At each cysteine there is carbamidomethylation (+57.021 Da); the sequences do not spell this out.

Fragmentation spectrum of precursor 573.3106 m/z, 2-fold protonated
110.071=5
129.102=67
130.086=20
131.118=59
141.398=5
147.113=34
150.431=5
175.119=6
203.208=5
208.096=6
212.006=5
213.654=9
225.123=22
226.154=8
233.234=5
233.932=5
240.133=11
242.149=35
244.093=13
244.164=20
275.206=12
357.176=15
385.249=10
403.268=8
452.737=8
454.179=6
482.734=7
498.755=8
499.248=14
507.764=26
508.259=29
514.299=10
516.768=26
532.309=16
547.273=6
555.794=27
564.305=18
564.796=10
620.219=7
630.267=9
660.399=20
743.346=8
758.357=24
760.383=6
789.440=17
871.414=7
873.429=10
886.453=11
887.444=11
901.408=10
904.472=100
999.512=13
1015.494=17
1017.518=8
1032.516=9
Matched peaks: y(1) at 147.11 | y(2) at 275.21 | y(3) at 403.27 | y(4) at 532.31 | y(8) at 1017.52 | b(6) at 743.35 | b(7) at 871.41 | b(8) at 999.51 | y(1)-H2O at 129.10 | y(1)-NH3 at 130.09 | y(4)-H2O at 514.30 | b(2)-H2O at 240.13 | precursor-H2O(2+) at 564.31 | precursor-NH3(2+) at 564.80
Sequence: KEVQEEQKK [probable]
Modifications: none; Molecular formula: C48H84N14O18; Calculated mass: 1144.6088 Da; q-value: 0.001; Protein: NAD(P)H dehydrogenase [quinone] 1 (Nqo1, Q64669); Protein positions: 241-249; Taxon: Mus musculus; Measured neutral mass: 1144.607 Da; Residues the ladder does not order: E2-E5

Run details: Biological source: Mus musculus. The sample: genotype: wild type; material: lung; extract: integral membrane fraction (carbonate-extracted); time: adult. The proteins were cleaved with trypsin.